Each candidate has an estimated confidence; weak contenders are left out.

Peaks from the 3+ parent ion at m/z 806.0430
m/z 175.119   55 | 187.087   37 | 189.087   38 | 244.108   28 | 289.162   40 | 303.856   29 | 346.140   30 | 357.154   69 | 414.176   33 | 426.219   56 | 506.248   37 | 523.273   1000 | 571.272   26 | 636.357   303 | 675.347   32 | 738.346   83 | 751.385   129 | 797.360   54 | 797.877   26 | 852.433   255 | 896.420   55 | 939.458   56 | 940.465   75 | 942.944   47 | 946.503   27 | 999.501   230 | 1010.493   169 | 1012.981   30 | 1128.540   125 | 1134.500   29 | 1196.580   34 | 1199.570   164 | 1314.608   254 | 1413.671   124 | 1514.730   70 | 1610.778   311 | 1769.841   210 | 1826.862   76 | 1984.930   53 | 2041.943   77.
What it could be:
1. STWGTGGPGTTVDAEFTDIPHNR (very high)
PTMs: none; Calculated mass: 2415.1091 Da; Species: Nitrososphaera viennensis; Precursor neutral mass: 2415.107 Da
Matched peaks: 175.12 y1, 189.09 b2, 244.11 int WG, 289.16 y2, 357.15 b3-H2O, 414.18 b4-H2O, 426.22 y3, 506.25 y4-NH3, 523.27 y4, 571.27 int PGTTVD, 636.36 y5, 751.39 y6, 852.43 y7, 999.50 y8, 1128.54 y9, 1199.57 y10, 1314.61 y11, 1413.67 y12, 1514.73 y13, 1769.84 y16, 1826.86 y17, 1984.93 y19, 2041.94 y20

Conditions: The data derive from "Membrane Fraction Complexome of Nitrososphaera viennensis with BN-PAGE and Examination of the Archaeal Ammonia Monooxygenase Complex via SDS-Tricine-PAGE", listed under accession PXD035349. Material from Nitrososphaera viennensis EN76 was analysed. Sample conditions: strain: EN76; material: membrane fraction; medium: freshwater medium with ammonium chloride and pyruvate; setting: continuous bioreactor culture; extract: n-dodecyl-beta-D-maltoside solubilised membrane proteins, gel bands. Peptides were produced with trypsin as the protease. Instrument used: Q Exactive HF. Charge deconvolution was applied to those fragments whose charge was readable.